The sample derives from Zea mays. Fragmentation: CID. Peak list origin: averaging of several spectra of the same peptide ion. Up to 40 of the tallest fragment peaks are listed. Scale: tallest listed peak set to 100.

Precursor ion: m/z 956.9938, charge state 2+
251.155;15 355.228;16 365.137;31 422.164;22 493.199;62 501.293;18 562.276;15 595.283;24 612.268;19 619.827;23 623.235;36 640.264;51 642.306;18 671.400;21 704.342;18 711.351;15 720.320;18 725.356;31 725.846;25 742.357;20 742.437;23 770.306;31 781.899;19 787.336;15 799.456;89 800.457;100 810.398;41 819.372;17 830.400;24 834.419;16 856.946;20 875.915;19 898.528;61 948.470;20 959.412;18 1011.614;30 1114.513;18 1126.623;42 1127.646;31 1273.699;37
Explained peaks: y5 501.29; y7 +GI 671.40; y8 +A 742.44; y9 +G 799.46; y10 +V 898.53; y11 +L 1011.61; y12 +D 1126.62; y13 +F 1273.70; b3 +SNY 365.14; b4 +G 422.16; b5 +A 493.20; b6 +F 640.26; b7 +F 787.34; b10 +DLV 1114.51; b6-17 623.24; b7-17 770.31; a6 612.27; prec-17(2+) 948.47
Matches:
1) SNYGAFFDLVGAGITGPVK 99%
Modified residues: none
Monoisotopic mass: 1911.9731 Da
Backbone bonds with an ion: 11 of 18
Residues whose order the peaks leave open: S1-Y3, G13-I14, T15-K19